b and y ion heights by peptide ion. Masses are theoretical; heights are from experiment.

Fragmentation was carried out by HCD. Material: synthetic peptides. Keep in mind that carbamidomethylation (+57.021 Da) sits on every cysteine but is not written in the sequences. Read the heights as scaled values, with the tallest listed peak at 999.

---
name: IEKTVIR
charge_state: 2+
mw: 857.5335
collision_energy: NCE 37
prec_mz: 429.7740
mz: [175.119, 243.134, 288.203, 308.711, 387.271, 472.277, 488.319, 616.414, 745.457]
abundance: [709, 70, 200, 70, 260, 20, 999, 789, 500]
ann: ["y1+", "b2+", "y2+", "y5++", "y3+", "b4+", "y4+", "y5+", "y6+"]

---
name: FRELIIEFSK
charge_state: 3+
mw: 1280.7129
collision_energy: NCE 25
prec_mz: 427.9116
mz: [147.113, 217.113, 234.145, 273.655, 304.177, 312.174, 330.197, 368.716, 381.213, 433.219, 510.256, 546.303, 623.340, 659.388, 736.424, 772.472]
abundance: [70, 10, 150, 40, 10, 190, 40, 20, 330, 120, 659, 999, 909, 919, 60, 80]
ann: ["y1+", "b3++", "y2+", "b4++", "b2+", "y5++", "b5++", "y6++", "y3+", "b3+", "y4+", "b4+", "y5+", "b5+", "y6+", "b6+"]

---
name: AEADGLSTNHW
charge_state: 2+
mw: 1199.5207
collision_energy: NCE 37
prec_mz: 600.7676
mz: [201.087, 205.097, 272.124, 342.156, 387.151, 456.199, 557.257, 644.289, 757.363, 814.384, 929.411, 1000.448]
abundance: [999, 60, 90, 569, 20, 150, 130, 400, 50, 220, 120, 160]
ann: ["b2+", "y1+", "b3+", "y2+", "b4+", "y3+", "b6+", "b7+", "y6+", "y7+", "y8+", "y9+"]

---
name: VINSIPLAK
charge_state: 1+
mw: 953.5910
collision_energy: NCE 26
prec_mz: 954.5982
mz: [213.160, 218.150, 327.203, 414.235, 428.287, 527.319, 541.371, 628.403, 742.446, 808.493]
abundance: [10, 30, 30, 130, 999, 60, 20, 50, 40, 20]
ann: ["b2+", "y2+", "b3+", "b4+", "y4+", "b5+", "y5+", "y6+", "y7+", "b8+"]